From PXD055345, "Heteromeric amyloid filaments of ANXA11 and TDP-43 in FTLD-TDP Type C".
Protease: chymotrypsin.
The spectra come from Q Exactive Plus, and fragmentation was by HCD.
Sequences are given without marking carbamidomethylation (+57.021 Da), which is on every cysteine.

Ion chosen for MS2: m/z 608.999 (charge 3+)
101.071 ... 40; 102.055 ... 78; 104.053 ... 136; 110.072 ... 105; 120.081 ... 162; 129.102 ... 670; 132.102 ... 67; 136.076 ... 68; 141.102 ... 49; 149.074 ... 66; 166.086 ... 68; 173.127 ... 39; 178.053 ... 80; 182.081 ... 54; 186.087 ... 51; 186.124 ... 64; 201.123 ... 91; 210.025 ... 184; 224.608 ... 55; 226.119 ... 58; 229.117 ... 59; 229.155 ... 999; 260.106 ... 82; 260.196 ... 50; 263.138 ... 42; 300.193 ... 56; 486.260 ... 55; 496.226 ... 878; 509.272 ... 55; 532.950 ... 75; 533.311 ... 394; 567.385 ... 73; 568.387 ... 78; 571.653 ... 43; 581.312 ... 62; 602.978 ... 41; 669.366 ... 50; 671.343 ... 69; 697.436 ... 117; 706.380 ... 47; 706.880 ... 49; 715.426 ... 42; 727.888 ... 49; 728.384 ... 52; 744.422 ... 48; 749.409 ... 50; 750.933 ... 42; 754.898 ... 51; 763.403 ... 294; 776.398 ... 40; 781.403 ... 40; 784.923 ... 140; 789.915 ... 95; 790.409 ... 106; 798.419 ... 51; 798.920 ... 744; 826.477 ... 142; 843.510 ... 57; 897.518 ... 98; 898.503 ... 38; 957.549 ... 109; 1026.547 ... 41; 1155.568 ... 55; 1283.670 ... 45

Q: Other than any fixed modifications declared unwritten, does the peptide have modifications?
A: No modification to report.

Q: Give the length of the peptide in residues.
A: It contains 17 residues.

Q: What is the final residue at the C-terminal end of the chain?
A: L/I, that is, leucine or isoleucine.

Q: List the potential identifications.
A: ANKKDLEEAEGRLAAPL
Reliability: firm
Alternative assignments: none

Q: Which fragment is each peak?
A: 132.102 (y1), 229.155 (y2), 300.193 (y3), 697.436 (y7), 826.477 (y8), 897.518 (y9), 186.087 (b2), 671.343 (b12^2), 727.888 (b13^2), 763.403 (b14^2), 798.920 (b15^2), 789.915 (b15-18^2), 790.409 (b15-17^2), 102.055 (imm E), 728.384 (b13^2 iso1)

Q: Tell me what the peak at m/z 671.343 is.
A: For m/z 671.343, the assignment is b12^2: the first 12 residues (ANKKDLEEAEGR), charge 2+.